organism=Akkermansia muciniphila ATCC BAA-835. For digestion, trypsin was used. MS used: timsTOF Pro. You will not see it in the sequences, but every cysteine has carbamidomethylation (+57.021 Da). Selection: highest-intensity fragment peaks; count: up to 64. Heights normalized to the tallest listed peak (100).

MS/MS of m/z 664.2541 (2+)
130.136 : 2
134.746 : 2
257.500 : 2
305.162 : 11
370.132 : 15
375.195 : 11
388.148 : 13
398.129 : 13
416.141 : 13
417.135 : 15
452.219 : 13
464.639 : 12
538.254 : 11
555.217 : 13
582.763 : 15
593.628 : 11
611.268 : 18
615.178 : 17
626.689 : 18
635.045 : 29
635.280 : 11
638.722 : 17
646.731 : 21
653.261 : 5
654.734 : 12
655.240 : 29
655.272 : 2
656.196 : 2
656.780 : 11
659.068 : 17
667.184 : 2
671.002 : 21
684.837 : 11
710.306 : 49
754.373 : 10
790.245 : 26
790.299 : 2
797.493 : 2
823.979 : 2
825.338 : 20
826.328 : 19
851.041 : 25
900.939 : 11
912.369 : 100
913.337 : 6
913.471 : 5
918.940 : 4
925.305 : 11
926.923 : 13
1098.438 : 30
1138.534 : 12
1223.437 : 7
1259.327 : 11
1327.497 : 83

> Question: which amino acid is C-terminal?
Arginine [R].

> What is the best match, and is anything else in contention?
NDGESDGDYAER - 99%

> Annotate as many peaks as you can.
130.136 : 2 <unassigned>
134.746 : 2 <unassigned>
257.500 : 2 <unassigned>
305.162 : 11 <unassigned>
370.132 : 15 <unassigned>
375.195 : 11 <y3>
388.148 : 13 <a4>
398.129 : 13 <b4-H2O>
416.141 : 13 <b4>
417.135 : 15 <unassigned>
452.219 : 13 <unassigned>
464.639 : 12 <unassigned>
538.254 : 11 <y4>
555.217 : 13 <unassigned>
582.763 : 15 <unassigned>
593.628 : 11 <unassigned>
611.268 : 18 <unassigned>
615.178 : 17 <unassigned>
626.689 : 18 <unassigned>
635.045 : 29 <unassigned>
635.280 : 11 <y5-H2O>
638.722 : 17 <unassigned>
646.731 : 21 <unassigned>
653.261 : 5 <unassigned>
654.734 : 12 <unassigned>
655.240 : 29 <prec-H2O^2+>
655.272 : 2 <unassigned>
656.196 : 2 <unassigned>
656.780 : 11 <unassigned>
659.068 : 17 <unassigned>
667.184 : 2 <unassigned>
671.002 : 21 <unassigned>
684.837 : 11 <unassigned>
710.306 : 49 <y6>
754.373 : 10 <unassigned>
790.245 : 26 <b8>
790.299 : 2 <unassigned>
797.493 : 2 <unassigned>
823.979 : 2 <unassigned>
825.338 : 20 <y7>
826.328 : 19 <unassigned>
851.041 : 25 <unassigned>
900.939 : 11 <unassigned>
912.369 : 100 <y8>
913.337 : 6 <unassigned>
913.471 : 5 <unassigned>
918.940 : 4 <unassigned>
925.305 : 11 <unassigned>
926.923 : 13 <unassigned>
1098.438 : 30 <y10>
1138.534 : 12 <unassigned>
1223.437 : 7 <unassigned>
1259.327 : 11 <unassigned>
1327.497 : 83 <prec>

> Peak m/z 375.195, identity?
m/z 375.195 is identified as y3, representing the last 3 residues (AER), charge 1+.